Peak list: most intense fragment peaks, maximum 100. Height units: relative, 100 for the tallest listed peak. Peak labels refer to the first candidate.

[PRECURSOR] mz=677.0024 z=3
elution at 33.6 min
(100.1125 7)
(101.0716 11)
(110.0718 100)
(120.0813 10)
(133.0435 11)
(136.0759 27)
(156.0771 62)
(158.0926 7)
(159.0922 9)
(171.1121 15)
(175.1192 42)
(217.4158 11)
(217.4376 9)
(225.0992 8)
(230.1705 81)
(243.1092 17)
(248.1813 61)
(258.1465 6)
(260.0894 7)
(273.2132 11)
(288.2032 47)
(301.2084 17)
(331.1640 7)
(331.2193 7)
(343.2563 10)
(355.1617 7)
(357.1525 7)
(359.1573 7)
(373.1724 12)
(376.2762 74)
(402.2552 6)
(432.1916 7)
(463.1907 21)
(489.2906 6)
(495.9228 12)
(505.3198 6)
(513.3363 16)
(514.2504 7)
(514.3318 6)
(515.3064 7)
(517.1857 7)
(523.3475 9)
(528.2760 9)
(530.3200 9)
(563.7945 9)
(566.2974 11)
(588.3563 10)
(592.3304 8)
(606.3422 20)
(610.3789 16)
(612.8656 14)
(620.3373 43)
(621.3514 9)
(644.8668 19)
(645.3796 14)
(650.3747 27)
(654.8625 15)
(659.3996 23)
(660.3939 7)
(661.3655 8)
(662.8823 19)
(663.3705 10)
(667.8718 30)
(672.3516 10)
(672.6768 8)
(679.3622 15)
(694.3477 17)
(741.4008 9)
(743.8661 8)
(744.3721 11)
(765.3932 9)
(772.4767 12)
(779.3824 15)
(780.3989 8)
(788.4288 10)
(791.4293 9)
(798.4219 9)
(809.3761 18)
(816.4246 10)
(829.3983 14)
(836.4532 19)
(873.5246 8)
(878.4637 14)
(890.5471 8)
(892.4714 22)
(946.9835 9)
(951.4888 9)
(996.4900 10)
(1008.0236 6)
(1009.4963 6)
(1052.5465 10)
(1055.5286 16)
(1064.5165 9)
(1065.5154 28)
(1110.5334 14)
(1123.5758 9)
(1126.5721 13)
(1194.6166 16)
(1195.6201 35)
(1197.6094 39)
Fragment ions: {"110.0718": "imm(H)", "133.0435": "imm(C(cam))", "136.0759": "imm(Y)", "171.1121": "b2", "230.1705": "intact tag", "258.1465": "b3", "260.0894": "int GSD", "355.1617": "b4-H2O", "359.1573": "int GSDV", "373.1724": "b4", "376.2762": "y1", "432.1916": "int AC(cam)SL", "513.3363": "y2", "528.2760": "y6++", "563.7945": "y7++", "620.3373": "y8++", "743.8661": "y10++", "744.3721": "y10++ isotope", "779.3824": "y11++", "791.4293": "y4", "892.4714": "y5", "1055.5286": "y6", "1126.5721": "y7"}
Sequence: LGSDVAC(cam)SLAYTDYHK(tmt) (almost certain)
Elemental formula: C86[13C]4H138N21[15N]O29S
Backbone bonds with an ion: 12 of 15
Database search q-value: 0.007
Order taken from the database: L1-G2, C7-S8, D13-Y14

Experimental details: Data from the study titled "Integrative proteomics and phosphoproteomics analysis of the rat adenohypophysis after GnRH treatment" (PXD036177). Source species: Rattus norvegicus. Experimental condition: material: adenohypophysis; multiplexed conditions: negative control and GnRH (gonadorelin) treated. The peptides come from proteins digested with trypsin. Instrument: Q Exactive HF (fragmentation by HCD).